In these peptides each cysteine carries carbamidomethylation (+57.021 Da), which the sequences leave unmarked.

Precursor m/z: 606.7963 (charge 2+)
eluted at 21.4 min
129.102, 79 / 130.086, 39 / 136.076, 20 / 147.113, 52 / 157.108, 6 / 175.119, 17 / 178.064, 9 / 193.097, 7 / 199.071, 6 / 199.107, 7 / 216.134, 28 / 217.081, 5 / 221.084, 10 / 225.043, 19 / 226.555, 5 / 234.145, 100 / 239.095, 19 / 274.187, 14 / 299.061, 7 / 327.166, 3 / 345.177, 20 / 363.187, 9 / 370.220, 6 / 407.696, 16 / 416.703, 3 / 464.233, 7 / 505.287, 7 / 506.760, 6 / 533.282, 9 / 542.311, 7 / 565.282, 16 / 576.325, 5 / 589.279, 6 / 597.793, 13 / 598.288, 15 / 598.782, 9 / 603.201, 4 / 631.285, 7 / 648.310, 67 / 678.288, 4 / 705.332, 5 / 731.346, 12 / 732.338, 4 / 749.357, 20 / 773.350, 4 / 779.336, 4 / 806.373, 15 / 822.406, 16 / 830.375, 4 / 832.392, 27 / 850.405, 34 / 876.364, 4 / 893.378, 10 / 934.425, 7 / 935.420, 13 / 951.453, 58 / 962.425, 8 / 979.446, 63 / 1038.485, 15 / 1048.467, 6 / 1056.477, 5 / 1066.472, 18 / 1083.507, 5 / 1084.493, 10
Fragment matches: 147.11 is y1 +K, 234.15 is y2 +S, 363.19 is y3 +E, 464.23 is y4 +T, 565.28 is y5 +T, 1056.48 is y9, 370.22 is b3 +RVN, 533.28 is b4 +Y, 648.31 is b5 +D, 749.36 is b6 +T, 850.41 is b7 +T, 979.45 is b8 +E, 1066.47 is b9 +S, 129.10 is y1-H2O, 130.09 is y1-NH3, 216.13 is y2-H2O, 345.18 is y3-H2O, 631.29 is b5-NH3, 731.35 is b6-H2O, 832.39 is b7-H2O, 416.70 is b7-H2O^2+, 962.43 is b8-NH3, 1048.47 is b9-H2O, 505.29 is a4, 822.41 is a7, 951.45 is a8, 1038.49 is a9, 597.79 is precursor-H2O^2+, 598.29 is precursor-NH3^2+, 199.07 is internal-DT-H2O, 217.08 is internal-DT, 136.08 is imm. Y
Peptide: RVNYDTTESK
Confidence: confident
Molecular formula: C50H81N15O20
Backbone bonds with an ion: 8 of 9
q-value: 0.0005
Neutral mass: 1211.578 Da
Termini: one end was not made by the enzyme

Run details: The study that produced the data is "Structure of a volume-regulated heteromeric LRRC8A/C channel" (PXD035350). The study covers Homo sapiens and Mus musculus. Digest: trypsin. Spectrometer: Orbitrap Exploris 480.